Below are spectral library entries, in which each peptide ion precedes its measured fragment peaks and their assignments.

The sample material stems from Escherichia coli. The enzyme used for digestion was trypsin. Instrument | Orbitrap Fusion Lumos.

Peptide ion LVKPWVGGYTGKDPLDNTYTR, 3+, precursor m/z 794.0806
125.071|0.05
129.102|1.00
136.076|0.05 = immonium Y
175.119|0.06 = y1
183.149|0.05
185.165|0.26 = a2
186.124|0.06 = internal GK
213.160|0.07 = b2
228.171|0.10 = internal VK
256.144|0.19 = internal PW-CO
284.139|0.42 = internal PW
383.207|0.13 = internal PWV
439.230|0.04 = y3
490.246|0.13 = y8++
511.303|0.05 = internal VKPW
540.277|0.04 = y4
595.304|0.07
632.319|0.04
654.321|0.38 = y5
660.315|0.05 = internal PWVGGY
679.305|0.08
723.365|0.08 = y19+++
769.348|0.18 = y6
778.373|0.06
829.395|0.16 = y15++
878.929|0.19 = y16++
882.431|0.08 = y7
946.484|0.06
971.968|0.11 = y17++
979.484|0.96 = y8
1011.488|0.04 = y18-H2O++
1020.495|0.48 = y18++
1043.496|0.05
1061.504|0.13
1084.542|0.07 = y19++
1094.511|0.22 = y9
1279.627|0.10 = y11
1380.675|0.09 = y12
1657.784|0.10 = y15
1756.846|0.05 = y16
Posterior probability: 0.99

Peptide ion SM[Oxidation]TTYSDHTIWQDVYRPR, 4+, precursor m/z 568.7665
120.081|0.29
129.102|0.35
136.076|0.53 = immonium Y
154.050|0.61
155.082|0.43
155.118|0.27
175.119|0.28 = y1
200.037|0.27
200.139|0.33
235.075|0.51 = b2
237.123|0.37
345.706|0.63 = y5++
543.763|0.29
544.012|0.41
548.515|0.56
552.609|0.30
553.811|0.32
558.612|0.54
560.289|0.85 = y8++
574.294|0.30
606.964|0.42
612.633|0.70 = y14+++
616.831|0.69 = y9++
640.644|0.27
646.313|0.72 = y15+++
660.859|0.27
667.355|1.00 = y10++
673.994|0.51
679.997|0.36 = y16+++
680.333|0.86 = y16+++ isotope
724.880|0.52
725.379|0.82
735.885|0.49 = y11++
736.385|0.66 = y11++ isotope
774.414|0.26
774.911|0.28
793.399|0.29 = y12++
793.902|0.38 = y12++ isotope
836.914|0.95 = y13++
918.446|0.94 = y14++
Posterior probability: 0.99

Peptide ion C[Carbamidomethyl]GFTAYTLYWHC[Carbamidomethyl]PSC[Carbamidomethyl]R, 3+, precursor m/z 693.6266
120.081|0.40 = immonium F
129.102|0.32
133.043|0.24 = a1
136.076|0.56 = immonium Y
147.257|0.25
175.119|0.44 = y1
189.314|0.24
201.209|0.26
205.138|0.25
209.995|0.24
218.059|0.51 = b2
221.128|0.29
221.904|0.28
290.631|0.29
295.977|0.27
324.583|0.24
358.021|0.28
365.128|0.42 = b3
390.848|0.26
395.031|0.26
408.665|0.51 = y6++
469.676|0.30
481.625|0.27
482.779|0.27
519.234|0.33 = y4
599.466|0.29
648.282|0.28
671.339|0.28
679.265|0.78 = y5
700.348|0.31
793.901|0.36
816.325|1.00 = y6
988.371|0.28
1002.401|0.41 = y7
1022.188|0.29
1143.626|0.30
1165.465|0.52 = y8
1215.234|0.29
1278.560|0.37 = y9
1585.098|0.35
Posterior probability: 0.99